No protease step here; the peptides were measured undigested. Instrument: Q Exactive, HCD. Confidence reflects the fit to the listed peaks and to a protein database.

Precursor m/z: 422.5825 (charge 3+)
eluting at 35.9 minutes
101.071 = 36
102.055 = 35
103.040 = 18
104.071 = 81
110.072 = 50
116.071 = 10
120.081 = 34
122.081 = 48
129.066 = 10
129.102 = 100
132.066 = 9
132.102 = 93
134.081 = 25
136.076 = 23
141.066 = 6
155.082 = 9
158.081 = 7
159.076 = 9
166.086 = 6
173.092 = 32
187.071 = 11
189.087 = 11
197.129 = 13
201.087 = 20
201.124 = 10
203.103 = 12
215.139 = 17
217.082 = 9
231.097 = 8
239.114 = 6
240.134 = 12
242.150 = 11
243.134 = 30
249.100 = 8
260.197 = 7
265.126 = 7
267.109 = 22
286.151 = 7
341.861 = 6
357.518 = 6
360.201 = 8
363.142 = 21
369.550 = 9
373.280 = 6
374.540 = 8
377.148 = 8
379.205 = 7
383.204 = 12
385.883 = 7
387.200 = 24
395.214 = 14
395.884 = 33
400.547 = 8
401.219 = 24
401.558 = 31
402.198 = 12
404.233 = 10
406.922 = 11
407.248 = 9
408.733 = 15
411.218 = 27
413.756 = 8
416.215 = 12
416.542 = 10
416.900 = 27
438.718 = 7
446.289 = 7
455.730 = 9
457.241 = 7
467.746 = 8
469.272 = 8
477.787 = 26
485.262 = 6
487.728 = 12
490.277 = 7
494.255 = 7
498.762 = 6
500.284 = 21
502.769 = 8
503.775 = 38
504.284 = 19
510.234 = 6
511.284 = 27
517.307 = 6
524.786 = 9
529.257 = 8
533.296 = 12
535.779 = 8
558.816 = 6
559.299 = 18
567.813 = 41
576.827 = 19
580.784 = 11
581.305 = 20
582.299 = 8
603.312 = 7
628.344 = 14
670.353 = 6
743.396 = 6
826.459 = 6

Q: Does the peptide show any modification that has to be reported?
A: Nope.

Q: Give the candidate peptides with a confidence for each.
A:
1) RETLQQHKLL 0.98

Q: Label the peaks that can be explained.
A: 132.102 [y1], 373.280 [y3], 286.151 [b2], 387.200 [b3], 500.284 [b4], 628.344 [b5], 511.284 [b8^2], 438.718 [b7-NH3^2], 502.769 [b8-NH3^2], 558.816 [b9-H2O^2], 416.900 [precursor-NH3^3], 101.071 [imm Q], 102.055 [imm E], 110.072 [imm H]

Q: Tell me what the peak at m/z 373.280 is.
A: m/z 373.280 is identified as y3, representing the last 3 residues (KLL), charge 1+.